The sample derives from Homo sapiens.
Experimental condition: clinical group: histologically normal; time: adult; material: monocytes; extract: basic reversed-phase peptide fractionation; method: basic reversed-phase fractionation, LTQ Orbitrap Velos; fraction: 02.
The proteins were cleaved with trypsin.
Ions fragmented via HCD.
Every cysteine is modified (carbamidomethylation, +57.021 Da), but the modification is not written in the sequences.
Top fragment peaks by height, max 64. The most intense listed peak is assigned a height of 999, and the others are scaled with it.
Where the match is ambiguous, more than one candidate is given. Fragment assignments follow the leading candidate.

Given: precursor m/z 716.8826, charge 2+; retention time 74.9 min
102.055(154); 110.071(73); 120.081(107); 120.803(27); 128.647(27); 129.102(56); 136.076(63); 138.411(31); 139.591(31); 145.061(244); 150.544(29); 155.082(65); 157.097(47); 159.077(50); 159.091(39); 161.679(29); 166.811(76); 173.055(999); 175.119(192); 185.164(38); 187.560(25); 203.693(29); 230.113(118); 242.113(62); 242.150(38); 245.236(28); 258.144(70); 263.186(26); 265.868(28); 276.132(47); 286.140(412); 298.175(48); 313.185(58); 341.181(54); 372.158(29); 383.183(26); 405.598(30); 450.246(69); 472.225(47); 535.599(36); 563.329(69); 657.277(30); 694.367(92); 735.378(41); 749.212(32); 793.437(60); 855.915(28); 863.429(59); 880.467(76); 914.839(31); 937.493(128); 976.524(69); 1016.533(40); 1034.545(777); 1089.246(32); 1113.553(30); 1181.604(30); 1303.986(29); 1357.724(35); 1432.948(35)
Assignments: Imm-E at 102.06, Imm-F at 120.08, a1 at 145.06, PG internal at 155.08, b1 at 173.06, y1 at 175.12, PGS internal at 242.11, a2 at 258.14, GFA internal at 276.13, b2 at 286.14, PGSV internal at 341.18, y4 at 450.25, PGSVM internal at 472.23, y5 at 563.33, y6 at 694.37, y7 at 793.44, y8 at 880.47, y9 at 937.49, y10-H2O at 1016.53, y10 at 1034.55
Peptide matches:
* [+43.0058]-ELLPGSVMLGFAR [0.99]
PTMs: carbamylation on the N-terminus | Monoisotopic mass: 1431.7544 Da | Intensity explained: 70% | Bond coverage: 10 of 12 | Protein: Interferon-induced 35 kDa protein (IFI35, P80217) | Protein positions: 173-185 | Taxon: Homo sapiens | Observed mass: 1431.751 Da | Residues the ladder does not order: G10-A12